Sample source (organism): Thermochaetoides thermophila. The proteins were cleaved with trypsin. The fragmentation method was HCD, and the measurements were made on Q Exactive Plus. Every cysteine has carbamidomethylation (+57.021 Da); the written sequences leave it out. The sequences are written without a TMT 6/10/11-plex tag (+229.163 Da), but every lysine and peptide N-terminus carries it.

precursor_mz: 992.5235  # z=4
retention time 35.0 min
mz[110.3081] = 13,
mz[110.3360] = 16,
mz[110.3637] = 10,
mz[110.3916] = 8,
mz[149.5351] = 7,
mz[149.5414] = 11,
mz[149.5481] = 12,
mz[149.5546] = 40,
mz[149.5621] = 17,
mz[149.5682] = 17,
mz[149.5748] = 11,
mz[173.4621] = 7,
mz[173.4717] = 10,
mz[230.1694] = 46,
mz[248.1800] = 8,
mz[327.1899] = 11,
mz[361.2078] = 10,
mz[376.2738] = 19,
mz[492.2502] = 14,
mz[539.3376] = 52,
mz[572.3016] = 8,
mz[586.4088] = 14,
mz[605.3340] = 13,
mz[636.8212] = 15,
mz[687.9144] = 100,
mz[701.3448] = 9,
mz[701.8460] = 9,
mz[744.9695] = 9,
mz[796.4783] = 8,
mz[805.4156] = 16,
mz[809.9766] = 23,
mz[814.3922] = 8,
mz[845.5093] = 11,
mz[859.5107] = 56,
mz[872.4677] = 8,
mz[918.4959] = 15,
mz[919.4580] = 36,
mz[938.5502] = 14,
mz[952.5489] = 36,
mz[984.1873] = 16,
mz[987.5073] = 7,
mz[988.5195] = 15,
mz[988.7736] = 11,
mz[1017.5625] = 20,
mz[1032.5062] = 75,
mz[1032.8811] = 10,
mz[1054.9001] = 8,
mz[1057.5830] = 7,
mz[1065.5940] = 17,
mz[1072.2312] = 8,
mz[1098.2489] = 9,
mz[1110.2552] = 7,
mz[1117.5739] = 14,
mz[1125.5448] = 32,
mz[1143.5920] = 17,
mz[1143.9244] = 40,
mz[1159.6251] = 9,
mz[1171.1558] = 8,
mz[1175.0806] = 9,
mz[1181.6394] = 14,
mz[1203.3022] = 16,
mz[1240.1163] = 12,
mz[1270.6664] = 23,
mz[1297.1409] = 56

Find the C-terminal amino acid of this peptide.
K = lysine.

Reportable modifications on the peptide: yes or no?
No, there is none to report.

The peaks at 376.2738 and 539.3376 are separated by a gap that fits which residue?
gap=163.0638; residue=tyrosine (Y); residue mass=163.0633

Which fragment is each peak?
mz,ion
230.1694,whole tag
361.2078,b1
376.2738,y1
492.2502,b2
539.3376,y2
572.3016,y7^2+
605.3340,b3
636.8212,y8^2+
687.9144,b8^2+
701.3448,y9^2+
701.8460,y9^2+ M+1
805.4156,b5
809.9766,b10^2+
814.3922,y11^2+
859.5107,b11^2+
872.4677,y5
918.4959,b6
919.4580,y13^2+
952.5489,b12^2+
984.1873,y20^3+
1017.5625,b7
1032.5062,y15^2+
1054.9001,y22^3+
1065.5940,b14^2+
1125.5448,y16^2+
1143.5920,y7
1175.0806,y17^2+
1297.1409,y19^2+

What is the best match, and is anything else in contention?
- MMIAELVKPFVWPEPLPEEERDAFDYK (0.99)

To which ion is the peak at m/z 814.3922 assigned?
Peak at m/z 814.3922, assigned y11^2+: the last 11 residues (PEEERDAFDYK), charge 2+.

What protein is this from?
Large ribosomal subunit protein uL23m (CTHT_0033240, G0S5K1, Chaetomium thermophilum), residues 100 to 126.

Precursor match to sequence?
The expected m/z is 992.5303, making the error -6.8 ppm.